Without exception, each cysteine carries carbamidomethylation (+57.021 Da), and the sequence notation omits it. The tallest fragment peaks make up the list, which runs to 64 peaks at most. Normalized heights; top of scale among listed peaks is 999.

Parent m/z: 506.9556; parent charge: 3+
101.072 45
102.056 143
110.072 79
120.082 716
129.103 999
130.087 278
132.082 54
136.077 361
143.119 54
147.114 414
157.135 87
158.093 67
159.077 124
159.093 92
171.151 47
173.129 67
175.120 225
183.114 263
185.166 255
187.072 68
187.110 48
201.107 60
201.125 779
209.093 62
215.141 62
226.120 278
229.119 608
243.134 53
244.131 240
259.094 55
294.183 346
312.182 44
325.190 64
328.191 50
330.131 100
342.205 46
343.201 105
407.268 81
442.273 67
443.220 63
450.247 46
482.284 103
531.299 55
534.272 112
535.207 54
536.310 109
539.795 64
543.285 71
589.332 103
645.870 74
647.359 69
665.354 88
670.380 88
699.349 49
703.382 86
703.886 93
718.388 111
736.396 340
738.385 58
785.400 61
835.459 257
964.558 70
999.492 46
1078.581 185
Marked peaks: imm E = 102.056 | imm F = 120.082 | y1-H2O = 129.103 | y1-NH3 = 130.087 | y1 = 147.114 | a2 = 201.125 | internal EL-CO = 215.141 | b2 = 229.119 | internal EL = 243.134 | internal DK = 244.131 | internal EE = 259.094 | y2 = 294.183 | internal DLV = 328.191 | internal AEE = 330.131 | b3 = 342.205 | internal VDK = 343.201 | y3 = 407.268 | y8++ = 482.284 | y4 = 536.310 | y9++ = 539.795 | y10++ = 589.332 | y11++ = 645.870 | y5 = 665.354 | y12++ = 703.382 | y12++ isotope = 703.886 | y6-H2O = 718.388 | y6 = 736.396 | y7 = 835.459 | y9 = 1078.581
Interpretation: LDLVDKVAEELFK 0.99
Monoisotopic mass: 1517.8341 Da
Mass error: +7.1 ppm
Protein: AAA family ATPase (AFG3, Q5AJC2)
Residues: 722-734
Organism: Candida albicans
Observed mass: 1517.845 Da
Order taken from the database: none

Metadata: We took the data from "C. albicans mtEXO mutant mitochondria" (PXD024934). Taxonomy: Candida albicans. Conditions of this sample: material: isolated mitochondria; extract: FASP trypsin digest. Enzyme: trypsin. Instrument and fragmentation method: LTQ Orbitrap Elite, HCD.